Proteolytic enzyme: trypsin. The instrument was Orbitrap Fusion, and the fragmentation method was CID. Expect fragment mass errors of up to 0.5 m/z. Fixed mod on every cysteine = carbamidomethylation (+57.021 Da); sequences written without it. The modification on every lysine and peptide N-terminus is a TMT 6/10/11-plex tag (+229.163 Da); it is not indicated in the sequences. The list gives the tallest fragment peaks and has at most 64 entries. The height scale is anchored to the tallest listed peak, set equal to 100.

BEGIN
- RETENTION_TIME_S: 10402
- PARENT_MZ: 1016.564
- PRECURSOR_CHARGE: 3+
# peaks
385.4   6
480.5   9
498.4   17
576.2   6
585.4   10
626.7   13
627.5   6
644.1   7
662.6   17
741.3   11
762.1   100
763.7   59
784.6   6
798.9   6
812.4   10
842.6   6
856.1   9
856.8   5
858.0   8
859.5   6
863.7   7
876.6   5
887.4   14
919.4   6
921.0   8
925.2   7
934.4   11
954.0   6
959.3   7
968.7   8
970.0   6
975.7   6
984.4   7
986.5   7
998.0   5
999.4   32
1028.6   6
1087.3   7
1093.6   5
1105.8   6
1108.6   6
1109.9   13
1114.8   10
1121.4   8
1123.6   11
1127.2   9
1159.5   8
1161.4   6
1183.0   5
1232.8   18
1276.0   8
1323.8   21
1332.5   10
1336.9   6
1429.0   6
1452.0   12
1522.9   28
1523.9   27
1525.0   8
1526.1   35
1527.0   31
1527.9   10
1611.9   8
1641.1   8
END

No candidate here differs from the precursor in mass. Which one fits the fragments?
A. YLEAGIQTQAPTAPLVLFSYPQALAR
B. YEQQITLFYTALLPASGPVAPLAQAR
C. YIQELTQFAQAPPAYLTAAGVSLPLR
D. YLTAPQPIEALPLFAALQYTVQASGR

C fits best. Looking at matched b and y ions, we get 3 for A, 2 for B, 15 for C and 2 for D.

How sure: very high
Peak identities: y3 at 385.4 | y4 at 498.4 | y5 at 585.4 | y7 at 741.3 | y8 at 812.4 | y15 at 1526.1 | y15 2+ at 763.7 | y16 2+ at 798.9 | b5 at 876.6 | b7 at 1105.8 | b9 at 1323.8 | b9 2+ at 662.6 | b10 at 1452.0 | b11 at 1522.9 | b11 2+ at 762.1 | b20 2+ at 1183.0 | b22 2+ at 1276.0 | b23 2+ at 1332.5 | y4-H2O at 480.5 | b18-H2O 2+ at 1109.9 | b11 M+1 at 1523.9 | y15 M+1 at 1527.0